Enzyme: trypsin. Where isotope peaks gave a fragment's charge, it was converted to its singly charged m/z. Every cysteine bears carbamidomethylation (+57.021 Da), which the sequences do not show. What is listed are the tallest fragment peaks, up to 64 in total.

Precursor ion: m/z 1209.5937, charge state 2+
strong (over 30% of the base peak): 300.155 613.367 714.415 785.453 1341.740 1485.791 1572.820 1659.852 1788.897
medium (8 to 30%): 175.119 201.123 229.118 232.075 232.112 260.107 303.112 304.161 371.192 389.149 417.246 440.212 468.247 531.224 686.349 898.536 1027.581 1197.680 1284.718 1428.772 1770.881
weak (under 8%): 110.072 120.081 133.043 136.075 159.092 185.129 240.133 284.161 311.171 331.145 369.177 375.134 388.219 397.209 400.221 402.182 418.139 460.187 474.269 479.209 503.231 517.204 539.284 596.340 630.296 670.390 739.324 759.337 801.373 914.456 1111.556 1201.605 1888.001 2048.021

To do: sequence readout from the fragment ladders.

Precursor record: m/z 1209.5937 | charge 2+ | neutral mass 2417.173 Da.

y series from the C-terminal end, starting value H2O + H+ (19.018):
y1 175.119: +156.101 = R
y2 304.161: +129.042 = E
y3 417.246: +113.085 = L/I
y5 613.367: +196.121 = perhaps P + V (order unknown)
y6 714.415: +101.048 = T
y7 785.453: +71.038 = A
y8 898.536: +113.083 = L/I
y9 1027.581: +129.045 = E
y11 1197.680: +170.099 = perhaps A + V, or G + L/I (order unknown)
y12 1284.718: +87.038 = S
y13 1341.740: +57.022 = G
y14 1428.772: +87.032 = S
y15 1485.791: +57.019 = G
y16 1572.820: +87.029 = S
y17 1659.852: +87.032 = S
y18 1788.897: +129.045 = E
Delta mass, final y ion to intact peptide (MH+): 629.28 = a gap, not read here

b-ion ladder, read starting at the N-terminus, from a single proton (1.007):
b2 229.118: +228.111 = perhaps D + L/I, or E + V, or M + P (order unknown)
b3 300.155: +71.037 = A
b4 371.192: +71.037 = A
b5 531.224: +160.032 = C(+57.02)
b6 630.296: +99.072 = V
b7 759.337: +129.041 = E

What the steps support is (228.111 Da)AACVESSGSGS(170.099 Da)ELAT(196.121 Da)LER; they leave the rest open. Any L could be I.

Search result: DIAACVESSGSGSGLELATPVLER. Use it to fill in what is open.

Gap 228.111 -> DI (228.111)
Gap 170.099 -> GL (170.106)
Gap 196.121 -> PV (196.121)
The peptide's calculated mass is 2417.174 Da.

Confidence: almost certain, 99%
Peak labels: [(133.043, "C(cam) immonium"), (175.119, "y1"), (185.129, "internal IA"), (201.123, "a2"), (229.118, "b2"), (232.075, "internal AC"), (232.112, "internal CV-CO"), (260.107, "internal CV"), (300.155, "b3"), (303.112, "internal AAC"), (304.161, "y2"), (331.145, "internal ACV"), (371.192, "b4"), (389.149, "internal CVE"), (400.221, "y3-NH3"), (402.182, "internal AACV"), (417.246, "y3"), (460.187, "internal ACVE"), (503.231, "a5"), (531.224, "b5"), (596.340, "y5-NH3"), (613.367, "y5"), (630.296, "b6"), (714.415, "y6"), (759.337, "b7"), (785.453, "y7"), (898.536, "y8"), (1027.581, "y9"), (1197.680, "y11"), (1284.718, "y12"), (1341.740, "y13"), (1428.772, "y14"), (1485.791, "y15"), (1572.820, "y16"), (1659.852, "y17"), (1770.881, "y18-H2O"), (1788.897, "y18")]